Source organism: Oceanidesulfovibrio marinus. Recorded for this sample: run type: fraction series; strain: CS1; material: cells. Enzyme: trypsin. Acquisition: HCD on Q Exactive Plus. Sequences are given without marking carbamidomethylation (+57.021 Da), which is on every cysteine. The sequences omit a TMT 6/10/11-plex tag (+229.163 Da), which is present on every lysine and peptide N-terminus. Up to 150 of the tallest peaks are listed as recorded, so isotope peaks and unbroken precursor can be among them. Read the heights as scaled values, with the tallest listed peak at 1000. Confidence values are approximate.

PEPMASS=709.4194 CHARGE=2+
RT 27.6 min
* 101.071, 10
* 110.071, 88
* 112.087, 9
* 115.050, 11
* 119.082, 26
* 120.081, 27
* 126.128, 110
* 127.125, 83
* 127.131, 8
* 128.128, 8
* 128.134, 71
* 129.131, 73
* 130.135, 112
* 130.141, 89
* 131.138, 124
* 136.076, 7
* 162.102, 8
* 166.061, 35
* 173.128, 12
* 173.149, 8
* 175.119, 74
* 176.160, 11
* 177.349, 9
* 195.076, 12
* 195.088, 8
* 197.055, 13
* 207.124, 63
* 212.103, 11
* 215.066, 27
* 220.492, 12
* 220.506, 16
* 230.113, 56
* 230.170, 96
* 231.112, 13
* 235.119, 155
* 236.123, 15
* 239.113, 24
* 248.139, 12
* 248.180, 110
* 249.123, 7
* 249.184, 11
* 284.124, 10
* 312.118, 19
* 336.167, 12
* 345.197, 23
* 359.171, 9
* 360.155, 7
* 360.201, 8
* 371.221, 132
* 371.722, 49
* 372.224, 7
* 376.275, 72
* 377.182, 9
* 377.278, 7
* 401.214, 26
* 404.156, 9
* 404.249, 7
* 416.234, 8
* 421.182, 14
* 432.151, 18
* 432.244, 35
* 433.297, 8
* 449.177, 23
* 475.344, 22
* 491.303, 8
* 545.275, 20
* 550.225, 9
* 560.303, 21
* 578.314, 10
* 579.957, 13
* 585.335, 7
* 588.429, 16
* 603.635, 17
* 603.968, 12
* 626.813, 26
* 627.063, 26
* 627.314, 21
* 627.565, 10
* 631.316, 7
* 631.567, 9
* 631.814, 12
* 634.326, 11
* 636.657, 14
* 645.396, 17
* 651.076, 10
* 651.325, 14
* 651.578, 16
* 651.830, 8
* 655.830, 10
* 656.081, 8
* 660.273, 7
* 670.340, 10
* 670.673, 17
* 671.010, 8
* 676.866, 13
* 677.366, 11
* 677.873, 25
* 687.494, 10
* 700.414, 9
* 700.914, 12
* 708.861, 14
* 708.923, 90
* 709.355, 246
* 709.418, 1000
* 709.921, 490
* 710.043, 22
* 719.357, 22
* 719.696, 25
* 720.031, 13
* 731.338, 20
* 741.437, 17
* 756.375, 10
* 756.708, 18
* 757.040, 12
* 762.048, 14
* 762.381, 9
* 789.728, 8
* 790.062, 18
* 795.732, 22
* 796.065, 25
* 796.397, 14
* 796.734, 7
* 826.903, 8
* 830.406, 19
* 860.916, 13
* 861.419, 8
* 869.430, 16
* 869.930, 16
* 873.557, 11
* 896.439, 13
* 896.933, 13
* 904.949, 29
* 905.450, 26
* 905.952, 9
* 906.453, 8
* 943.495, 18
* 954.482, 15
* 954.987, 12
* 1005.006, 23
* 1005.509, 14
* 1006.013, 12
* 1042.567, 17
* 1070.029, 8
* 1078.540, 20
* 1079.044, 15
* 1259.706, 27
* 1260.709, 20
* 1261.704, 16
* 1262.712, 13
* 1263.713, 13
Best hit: N[Deamidated]AEGEVIVK
Probability: 85%
Could also be: another sequence or form, 15%
Molecular formula: C57[13C]8H110N12[15N]2O20
Mass error: +0.9 ppm
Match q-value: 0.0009
From protein: DNA-directed RNA polymerase subunit beta (rpoB, A0ABX6NLD5)
Taxon: Oceanidesulfovibrio marinus
Observed mass: 1416.824 Da
Peak assignments:
ion	m/z
reporter ion	126.128
reporter ion	127.125
reporter ion	127.131
reporter ion	128.128
reporter ion	128.134
reporter ion	129.131
reporter ion	130.135
reporter ion	130.141
reporter ion	131.138
cleaved tag	230.170
b1	345.197
y1	376.275
y1 iso1	377.278
b2	416.234
y2	475.344
b3	545.275
y3	588.429
y4	687.494
precursor-H2O^2+	700.414
precursor-H2O^2+ iso1	700.914
precursor^2+	709.418
precursor^2+ iso1	709.921
b5	731.338
b6	830.406
y6	873.557
b7	943.495
b8	1042.567